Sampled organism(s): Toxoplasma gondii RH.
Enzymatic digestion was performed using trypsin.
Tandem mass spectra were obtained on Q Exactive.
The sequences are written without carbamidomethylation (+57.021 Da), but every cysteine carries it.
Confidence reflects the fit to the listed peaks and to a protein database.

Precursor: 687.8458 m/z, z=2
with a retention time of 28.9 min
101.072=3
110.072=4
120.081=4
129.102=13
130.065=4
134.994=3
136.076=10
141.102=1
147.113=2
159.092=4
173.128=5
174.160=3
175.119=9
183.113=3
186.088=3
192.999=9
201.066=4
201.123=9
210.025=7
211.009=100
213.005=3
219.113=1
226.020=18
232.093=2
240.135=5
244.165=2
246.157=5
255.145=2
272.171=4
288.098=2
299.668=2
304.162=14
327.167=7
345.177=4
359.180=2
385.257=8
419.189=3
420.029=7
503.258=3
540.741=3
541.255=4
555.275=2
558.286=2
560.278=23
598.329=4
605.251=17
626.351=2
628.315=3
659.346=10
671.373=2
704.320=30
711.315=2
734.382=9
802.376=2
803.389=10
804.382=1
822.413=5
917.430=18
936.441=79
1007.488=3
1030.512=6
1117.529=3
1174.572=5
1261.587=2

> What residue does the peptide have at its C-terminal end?
Arginine, written R.

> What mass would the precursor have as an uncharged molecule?
(m/z − 1.00728) × 2 = 1373.677 Da.

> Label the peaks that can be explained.
175.12	y1 +R
304.16	y2 +E
419.19	y3 +D
605.25	y5 +GE
704.32	y6 +V
803.39	y7 +V
917.43	y8 +N
1030.51	y9 +L
1174.57	y11 +GS
201.12	b2 +LS
345.18	b4 +GS
671.37	b7 +LNV
183.11	b2-18
240.14	b3-18
327.17	b4-18
555.28	b6-17
173.13	a2
232.09	int. SGS

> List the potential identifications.
1) LSGSLNVVGEDER (secure, 99%)

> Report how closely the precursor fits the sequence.
The theoretical value, m/z 687.8466, yields a relative error of -1.2 ppm.

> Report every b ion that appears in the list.
b2, b4 and b7.